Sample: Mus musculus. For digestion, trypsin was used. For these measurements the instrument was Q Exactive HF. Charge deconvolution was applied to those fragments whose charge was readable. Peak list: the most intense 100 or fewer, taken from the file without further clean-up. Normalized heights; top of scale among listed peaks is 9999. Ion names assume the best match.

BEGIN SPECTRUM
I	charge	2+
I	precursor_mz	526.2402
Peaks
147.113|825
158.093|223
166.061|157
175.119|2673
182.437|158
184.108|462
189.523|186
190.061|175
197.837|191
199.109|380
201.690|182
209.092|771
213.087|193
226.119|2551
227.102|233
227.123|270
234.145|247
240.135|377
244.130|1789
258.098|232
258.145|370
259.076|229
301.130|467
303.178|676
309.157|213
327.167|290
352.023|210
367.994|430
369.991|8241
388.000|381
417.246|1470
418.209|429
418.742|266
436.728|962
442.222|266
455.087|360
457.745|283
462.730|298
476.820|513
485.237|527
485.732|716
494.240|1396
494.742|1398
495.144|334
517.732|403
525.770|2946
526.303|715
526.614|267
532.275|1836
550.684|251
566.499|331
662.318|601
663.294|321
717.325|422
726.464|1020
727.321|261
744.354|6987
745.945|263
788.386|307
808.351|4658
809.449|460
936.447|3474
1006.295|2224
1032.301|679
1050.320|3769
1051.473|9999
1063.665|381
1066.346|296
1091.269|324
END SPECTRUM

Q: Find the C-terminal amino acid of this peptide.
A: R, arginine.

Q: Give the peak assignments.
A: 175.12: y1, 417.25: y3, 532.28: y4, 808.35: y6, 936.45: y7, 244.13: b2, 158.09: y1-NH3, 744.35: y6-CH4SO, 226.12: b2-H2O, 227.10: b2-NH3, 327.17: b3-CH4SO, 494.24: p-CH4SO 2+, 517.73: p-NH3 2+, 1051.47: p, 227.12: b2-H2O isotope, 494.74: p-CH4SO 2+ isotope

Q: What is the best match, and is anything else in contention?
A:
  DKM[Oxidation]EDIER, confident, 99%

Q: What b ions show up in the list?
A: b2.

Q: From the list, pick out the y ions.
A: y1, y3, y4, y6 and y7.